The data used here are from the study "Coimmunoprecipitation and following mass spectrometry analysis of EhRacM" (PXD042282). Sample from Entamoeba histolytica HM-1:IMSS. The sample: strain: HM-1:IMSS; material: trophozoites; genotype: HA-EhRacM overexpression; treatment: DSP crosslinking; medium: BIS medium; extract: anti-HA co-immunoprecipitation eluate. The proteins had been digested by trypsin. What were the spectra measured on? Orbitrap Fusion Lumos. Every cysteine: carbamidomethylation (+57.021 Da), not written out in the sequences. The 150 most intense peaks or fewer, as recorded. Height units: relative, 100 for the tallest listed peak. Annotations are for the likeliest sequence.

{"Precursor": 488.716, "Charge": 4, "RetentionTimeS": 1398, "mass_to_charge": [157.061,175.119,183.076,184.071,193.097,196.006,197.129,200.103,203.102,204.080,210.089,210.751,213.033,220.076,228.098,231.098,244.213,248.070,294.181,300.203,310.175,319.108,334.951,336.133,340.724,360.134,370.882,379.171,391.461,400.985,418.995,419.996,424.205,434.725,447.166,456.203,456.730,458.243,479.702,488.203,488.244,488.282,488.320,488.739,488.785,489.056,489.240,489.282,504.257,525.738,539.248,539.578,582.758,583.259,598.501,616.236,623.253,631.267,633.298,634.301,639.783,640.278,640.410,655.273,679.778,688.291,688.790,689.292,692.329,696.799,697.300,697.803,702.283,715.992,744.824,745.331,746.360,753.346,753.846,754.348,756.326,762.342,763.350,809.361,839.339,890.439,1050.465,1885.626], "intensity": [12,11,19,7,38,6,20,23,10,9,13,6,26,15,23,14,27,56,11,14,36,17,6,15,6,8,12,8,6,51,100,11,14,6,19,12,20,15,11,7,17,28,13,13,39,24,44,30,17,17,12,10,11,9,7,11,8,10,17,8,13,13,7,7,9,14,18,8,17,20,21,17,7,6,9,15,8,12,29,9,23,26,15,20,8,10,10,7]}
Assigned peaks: 220.076 is a_2+, 248.070 is b_2+, 310.175 is y_2+, 319.108 is b_3+, 360.134 is int CAQ, 447.166 is b_4+, 504.257 is y_4+, 525.738 is y_8++, 582.758 is y_9++, 583.259 is y_9++ isotope, 631.267 is y_10-NH3++, 633.298 is y_5+, 634.301 is y_5+ isotope, 639.783 is y_10++, 688.291 is y_11-NH3++, 688.790 is y_11-NH3++ isotope, 689.292 is y_11-NH3++ 2nd isotope, 696.799 is y_11++, 697.300 is y_11++ isotope, 697.803 is y_11++ 2nd isotope, 744.824 is y_12-NH3++, 753.346 is y_12++, 762.342 is y_6+, 763.350 is y_6+ isotope, 890.439 is y_7+, 1050.465 is y_8+
ID: SCAQLNNNCKEEGHYK
Probability correct: 99%
Runners-up: none in contention
Modified residues: only the fixed ones
Elemental formula: C78H122N26O29S2
Calculated mass: 1950.8312 Da
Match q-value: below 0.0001
From protein: Gal/GalNAc lectin subunit Igl2 (EHI_065330, C4M6L0)
Protein positions: 614-629
Species: Entamoeba histolytica
Residues the ladder does not order: S1-C2, G13-H14, Y15-K16